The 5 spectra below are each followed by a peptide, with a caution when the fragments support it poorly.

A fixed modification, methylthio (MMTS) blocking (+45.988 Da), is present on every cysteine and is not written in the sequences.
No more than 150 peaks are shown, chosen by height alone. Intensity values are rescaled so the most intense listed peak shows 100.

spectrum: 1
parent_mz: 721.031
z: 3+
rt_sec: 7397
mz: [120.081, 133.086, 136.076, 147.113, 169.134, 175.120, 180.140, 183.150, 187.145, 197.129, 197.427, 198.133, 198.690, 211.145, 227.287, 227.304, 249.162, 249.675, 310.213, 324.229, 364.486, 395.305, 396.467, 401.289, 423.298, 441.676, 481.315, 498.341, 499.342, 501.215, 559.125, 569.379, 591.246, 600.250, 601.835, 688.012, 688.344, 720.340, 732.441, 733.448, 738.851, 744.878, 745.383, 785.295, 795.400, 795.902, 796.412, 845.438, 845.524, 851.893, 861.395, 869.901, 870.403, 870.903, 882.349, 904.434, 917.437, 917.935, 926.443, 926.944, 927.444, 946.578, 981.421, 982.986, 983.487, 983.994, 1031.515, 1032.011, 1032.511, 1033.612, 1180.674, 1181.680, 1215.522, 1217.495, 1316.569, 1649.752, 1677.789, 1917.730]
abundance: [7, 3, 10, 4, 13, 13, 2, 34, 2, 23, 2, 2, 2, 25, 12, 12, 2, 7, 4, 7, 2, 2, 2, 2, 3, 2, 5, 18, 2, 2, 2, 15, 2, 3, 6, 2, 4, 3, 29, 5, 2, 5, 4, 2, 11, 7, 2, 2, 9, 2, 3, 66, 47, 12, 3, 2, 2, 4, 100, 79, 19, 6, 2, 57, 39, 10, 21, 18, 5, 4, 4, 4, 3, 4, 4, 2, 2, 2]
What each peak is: 926.443 y16++, 926.944 y16++ isotope, 869.901 y15++, 982.986 y17++, 870.403 y15++ isotope, 983.487 y17++ isotope, 183.150 internal PI-CO, 732.441 y6, 211.145 internal PI, 197.129 b2, 1031.515 y18++, 927.444 y16++ 2nd isotope, 498.341 y4, 1032.011 y18++ isotope, 569.379 y5, 175.120 y1, 169.134 a2, 870.903 y15++ 2nd isotope, 795.400 y14++, 983.994 y17++ 2nd isotope, 136.076 immonium Y, 845.524 y7, 324.229 internal PII, 249.675 y4++, 795.902 y14++ isotope, 120.081 immonium F, 946.578 y8, 1032.511 y18++ 2nd isotope, 733.448 y6 isotope, 744.878 y13++, 481.315 y4-NH3, 745.383 y13++ isotope, 688.344 y18+++ isotope, 1180.674 y10, 1316.569 b12, 1033.612 y9, 310.213 b3, 917.935 y16-NH3++, 1181.680 y10 isotope, 1215.522 b11, 423.298 b4, 861.395 y15-NH3++, 917.437 y16-H2O++, 198.133 b2 isotope, 981.421 b9, 688.012 y18+++, 395.305 a4, 401.289 y3, 499.342 y4 isotope
Sequence: VPIICTGNDFSTLYAPLIR and a sodium ion in place of a proton (+21.982 Da), position not fixed by the fragments
Confidence in the match: 0.90
Runners-up: none

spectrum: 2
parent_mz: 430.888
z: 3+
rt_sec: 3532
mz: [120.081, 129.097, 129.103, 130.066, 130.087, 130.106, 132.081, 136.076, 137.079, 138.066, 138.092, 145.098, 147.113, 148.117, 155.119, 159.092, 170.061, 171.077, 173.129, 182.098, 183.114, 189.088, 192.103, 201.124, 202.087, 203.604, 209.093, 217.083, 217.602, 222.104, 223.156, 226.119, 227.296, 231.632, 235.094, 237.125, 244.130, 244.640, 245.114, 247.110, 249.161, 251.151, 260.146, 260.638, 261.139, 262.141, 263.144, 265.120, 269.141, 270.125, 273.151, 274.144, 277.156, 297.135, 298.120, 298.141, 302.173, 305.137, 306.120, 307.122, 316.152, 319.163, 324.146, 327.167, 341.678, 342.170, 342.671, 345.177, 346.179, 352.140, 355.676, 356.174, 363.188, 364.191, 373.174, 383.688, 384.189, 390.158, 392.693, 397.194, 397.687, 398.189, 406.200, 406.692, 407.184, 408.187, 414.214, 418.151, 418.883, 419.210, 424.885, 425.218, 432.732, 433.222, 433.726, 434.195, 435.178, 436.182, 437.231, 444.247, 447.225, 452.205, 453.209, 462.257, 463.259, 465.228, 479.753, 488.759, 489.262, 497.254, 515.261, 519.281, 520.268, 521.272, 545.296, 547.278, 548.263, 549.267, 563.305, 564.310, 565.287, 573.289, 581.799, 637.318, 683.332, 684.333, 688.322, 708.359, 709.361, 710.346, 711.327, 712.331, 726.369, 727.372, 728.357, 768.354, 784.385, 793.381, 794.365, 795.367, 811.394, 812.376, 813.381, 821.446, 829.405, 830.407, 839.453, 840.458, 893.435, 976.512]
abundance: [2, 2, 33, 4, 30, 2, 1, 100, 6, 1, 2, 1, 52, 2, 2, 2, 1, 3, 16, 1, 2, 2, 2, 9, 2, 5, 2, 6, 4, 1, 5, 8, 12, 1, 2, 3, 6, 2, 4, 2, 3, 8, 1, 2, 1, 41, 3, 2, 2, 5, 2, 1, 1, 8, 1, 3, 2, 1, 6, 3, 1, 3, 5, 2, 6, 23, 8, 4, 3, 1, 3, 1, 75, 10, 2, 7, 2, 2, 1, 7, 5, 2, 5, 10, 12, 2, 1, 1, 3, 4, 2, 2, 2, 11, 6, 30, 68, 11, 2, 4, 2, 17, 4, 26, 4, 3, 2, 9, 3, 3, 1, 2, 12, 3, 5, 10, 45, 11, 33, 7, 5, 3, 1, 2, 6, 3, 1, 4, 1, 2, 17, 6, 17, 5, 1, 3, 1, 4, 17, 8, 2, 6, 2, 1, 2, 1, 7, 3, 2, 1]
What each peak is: 136.076 immonium Y, 363.188 y3, 435.178 b3-NH3, 147.113 y1, 548.263 b4-NH3, 262.141 y2, 129.103 y1-H2O, 563.305 y5, 434.195 b3-H2O, 130.087 y1-NH3, 462.257 y4, 726.369 y6, 452.205 b3, 711.327 b5-NH3, 173.129 internal TV-CO, 436.182 b3-NH3 isotope, 549.267 b4-NH3 isotope, 364.191 y3 isotope, 547.278 b4-H2O, 406.692 b6-NH3++, 201.124 internal TV, 488.759 y8++, 297.135 b2-H2O, 251.151 internal HL, 839.453 y7, 564.310 y5 isotope, 137.079 immonium Y isotope, 712.331 b5-NH3 isotope, 812.376 b6-NH3, 217.083 internal TD, 244.130 y2-H2O, 727.372 y6 isotope, 324.146 internal WH, 406.200 b6-H2O++, 545.296 y5-H2O, 223.156 internal HL-CO, 565.287 b4, 463.259 y4 isotope, 444.247 y4-H2O, 345.177 y3-H2O, 217.602 b3-H2O++, 708.359 y6-H2O, 453.209 b3 isotope, 245.114 y2-NH3, 840.458 y7 isotope, 249.161 internal LY-CO, 489.262 y8++ isotope, 298.141 internal VTD-H2O, 263.144 y2 isotope, 237.125 internal YT-CO, 355.676 b5-H2O++, 573.289 y9-NH3++, 189.088 internal TD-CO, 437.231 internal WHL, 265.120 internal YT, 159.092 immonium W, 183.114 internal TV-H2O, 148.117 y1 isotope, 247.110 internal YT-H2O, 479.753 y8-H2O++, 813.381 b6-NH3 isotope, 829.405 b6, 811.394 b6-H2O, 273.151 y5-H2O++, 302.173 internal TVT, 130.106 y1-H2O isotope, 710.346 b5-H2O, 424.885 p-H2O+++, 274.144 b4-H2O++, 316.152 internal VTD, 728.357 b5, 277.156 internal LY, 182.098 y3++, 821.446 y7-H2O, 298.120 b2-NH3, 709.361 y6-H2O isotope, 414.214 internal HLY, 231.632 y4++, 515.261 b8++, 976.512 y8, 830.407 b6 isotope, 581.799 y9++
Sequence: QWHLYTVTDK
Confidence in the match: 0.99
Runners-up: none

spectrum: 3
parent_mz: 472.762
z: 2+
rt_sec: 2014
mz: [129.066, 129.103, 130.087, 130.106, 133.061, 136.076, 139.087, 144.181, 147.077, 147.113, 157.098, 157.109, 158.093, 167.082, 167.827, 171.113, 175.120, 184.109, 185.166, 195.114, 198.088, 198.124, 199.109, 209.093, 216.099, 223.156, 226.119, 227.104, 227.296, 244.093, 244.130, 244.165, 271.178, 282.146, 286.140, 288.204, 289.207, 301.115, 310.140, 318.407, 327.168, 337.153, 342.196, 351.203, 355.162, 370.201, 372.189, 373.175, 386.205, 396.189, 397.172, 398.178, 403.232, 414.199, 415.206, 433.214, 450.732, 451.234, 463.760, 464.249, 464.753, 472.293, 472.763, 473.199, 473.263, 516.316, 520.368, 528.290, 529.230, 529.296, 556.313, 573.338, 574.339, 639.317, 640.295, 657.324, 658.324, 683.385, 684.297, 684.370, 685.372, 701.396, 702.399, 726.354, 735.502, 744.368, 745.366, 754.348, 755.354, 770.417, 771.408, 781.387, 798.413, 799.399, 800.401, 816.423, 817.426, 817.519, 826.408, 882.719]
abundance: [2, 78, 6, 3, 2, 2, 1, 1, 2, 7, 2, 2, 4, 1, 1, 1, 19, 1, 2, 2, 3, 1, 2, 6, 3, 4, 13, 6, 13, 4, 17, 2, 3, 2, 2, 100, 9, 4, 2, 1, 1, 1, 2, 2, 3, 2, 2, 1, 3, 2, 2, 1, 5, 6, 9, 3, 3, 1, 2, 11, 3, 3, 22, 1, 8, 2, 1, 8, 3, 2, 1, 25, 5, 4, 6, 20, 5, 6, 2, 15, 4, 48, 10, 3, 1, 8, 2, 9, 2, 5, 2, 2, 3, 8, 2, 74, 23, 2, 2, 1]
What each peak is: 816.423 y7, 701.396 y6, 573.338 y5, 817.426 y7 isotope, 472.763 p++, 175.120 y1, 244.130 b2, 684.370 y6-NH3, 226.119 b2-H2O, 464.249 p-NH3++, 702.399 y6 isotope, 473.263 p++ isotope, 799.399 y7-NH3, 227.104 b2-NH3, 414.199 internal DQGL, 683.385 y6-H2O, 403.232 y3, 574.339 y5 isotope, 244.093 internal DQ, 685.372 y6-NH3 isotope, 301.115 internal DQG, 158.093 y1-NH3, 798.413 y7-H2O, 216.099 internal DQ-CO, 464.753 p-NH3++ isotope, 386.205 y3-NH3, 355.162 b3-NH3, 516.316 y4, 351.203 y6++, 372.189 b3, 463.760 p-H2O++, 800.401 y7-NH3 isotope, 342.196 y6-H2O++, 157.109 y1-H2O, 171.113 internal GL, 556.313 y5-NH3
Sequence: KDQGLVER
Confidence in the match: 0.99
Runners-up: none

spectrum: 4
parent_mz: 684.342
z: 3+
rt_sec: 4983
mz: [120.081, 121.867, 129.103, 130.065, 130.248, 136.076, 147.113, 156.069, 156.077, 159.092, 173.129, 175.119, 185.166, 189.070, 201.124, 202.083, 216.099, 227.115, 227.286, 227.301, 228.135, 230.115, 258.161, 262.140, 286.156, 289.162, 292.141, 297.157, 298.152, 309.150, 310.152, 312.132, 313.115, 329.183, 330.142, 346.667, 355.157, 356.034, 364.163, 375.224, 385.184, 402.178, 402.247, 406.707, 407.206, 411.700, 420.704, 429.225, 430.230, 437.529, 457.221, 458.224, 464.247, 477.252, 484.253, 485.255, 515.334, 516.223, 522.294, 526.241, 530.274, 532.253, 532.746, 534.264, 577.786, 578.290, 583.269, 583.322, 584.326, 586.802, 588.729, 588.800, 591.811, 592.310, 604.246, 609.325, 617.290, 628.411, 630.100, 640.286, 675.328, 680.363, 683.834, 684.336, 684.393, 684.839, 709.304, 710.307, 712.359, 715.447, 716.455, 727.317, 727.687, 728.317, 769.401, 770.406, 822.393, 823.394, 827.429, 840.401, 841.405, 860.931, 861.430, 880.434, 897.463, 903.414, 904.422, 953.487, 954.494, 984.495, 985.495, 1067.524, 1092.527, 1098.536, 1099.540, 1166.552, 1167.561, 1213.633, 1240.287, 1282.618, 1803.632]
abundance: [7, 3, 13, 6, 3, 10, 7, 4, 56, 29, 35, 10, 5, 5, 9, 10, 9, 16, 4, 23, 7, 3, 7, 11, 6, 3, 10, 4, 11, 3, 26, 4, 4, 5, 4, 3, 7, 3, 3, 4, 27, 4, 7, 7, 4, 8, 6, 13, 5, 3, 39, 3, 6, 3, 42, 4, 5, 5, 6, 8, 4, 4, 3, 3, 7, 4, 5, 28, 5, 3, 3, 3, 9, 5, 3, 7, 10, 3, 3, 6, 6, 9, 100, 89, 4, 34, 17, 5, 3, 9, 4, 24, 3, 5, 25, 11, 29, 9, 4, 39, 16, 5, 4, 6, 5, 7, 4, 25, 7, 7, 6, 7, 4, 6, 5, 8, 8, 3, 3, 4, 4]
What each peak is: 840.401 y8, 822.393 y8-H2O, 159.092 immonium W, 953.487 y9, 727.317 y7, 709.304 y7-H2O, 841.405 y8 isotope, 129.103 y1-H2O, 136.076 immonium Y, 823.394 y8-H2O isotope, 411.700 y8-H2O++, 355.157 y7-H2O++, 120.081 immonium F, 954.494 y9 isotope, 147.113 y1, 640.286 y6, 420.704 y8++, 728.317 y7 isotope, 710.307 y7-H2O isotope, 312.132 y6-NH3++, 364.163 y7++, 477.252 y9++
Sequence: WHKSSWFHLLSASYDGK picked at isotope +2
Confidence in the match: 0.35
Runners-up: other (0.65)

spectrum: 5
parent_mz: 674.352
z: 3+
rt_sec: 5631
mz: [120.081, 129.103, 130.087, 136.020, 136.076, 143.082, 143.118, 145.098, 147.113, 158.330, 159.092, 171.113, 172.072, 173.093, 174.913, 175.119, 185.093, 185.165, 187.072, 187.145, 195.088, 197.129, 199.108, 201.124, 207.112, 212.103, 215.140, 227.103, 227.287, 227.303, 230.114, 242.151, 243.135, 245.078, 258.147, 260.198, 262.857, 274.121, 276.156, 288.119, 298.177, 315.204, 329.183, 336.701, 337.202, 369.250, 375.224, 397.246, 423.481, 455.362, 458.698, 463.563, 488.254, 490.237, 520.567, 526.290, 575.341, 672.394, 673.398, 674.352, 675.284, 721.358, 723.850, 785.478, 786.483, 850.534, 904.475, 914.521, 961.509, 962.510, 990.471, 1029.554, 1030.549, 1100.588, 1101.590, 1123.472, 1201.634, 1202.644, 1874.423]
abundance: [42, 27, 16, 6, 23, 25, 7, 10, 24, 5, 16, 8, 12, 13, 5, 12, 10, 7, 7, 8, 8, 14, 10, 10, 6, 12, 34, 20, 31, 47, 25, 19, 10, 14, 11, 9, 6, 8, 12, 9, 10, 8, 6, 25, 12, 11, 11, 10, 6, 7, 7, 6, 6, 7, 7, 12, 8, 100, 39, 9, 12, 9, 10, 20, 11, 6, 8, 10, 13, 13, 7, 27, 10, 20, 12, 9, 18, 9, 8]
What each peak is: 672.394 y6, 120.081 immonium F, 673.398 y6 isotope, 1029.554 y9, 129.103 y1-H2O, 336.701 y6++, 143.082 b2, 147.113 y1, 785.478 y7, 1100.588 y10, 242.151 b3, 1201.634 y11, 130.087 y1-NH3, 337.202 y6++ isotope, 1101.590 y10 isotope, 526.290 internal PSLVE, 276.156 y2, 786.483 y7 isotope, 375.224 y3, 258.147 y2-H2O, 298.177 internal LPS, 397.246 internal PSLV, 914.521 y8, 1030.549 y9 isotope, 721.358 b8, 288.119 internal TAD, 1202.644 y11 isotope, 674.352 p+++, 575.341 y5, 329.183 b4
Sequence: AAVSTGSFVTADELPSLVEK
Confidence in the match: 0.99
Runners-up: none

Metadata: Sample from Arabidopsis thaliana. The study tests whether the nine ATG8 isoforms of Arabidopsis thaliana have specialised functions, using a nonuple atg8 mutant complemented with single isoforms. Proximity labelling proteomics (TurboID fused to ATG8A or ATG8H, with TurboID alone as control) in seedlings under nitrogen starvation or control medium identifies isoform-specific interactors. Digestion enzyme: trypsin. Tandem mass spectra were obtained on Orbitrap Exploris 480 by means of HCD fragmentation.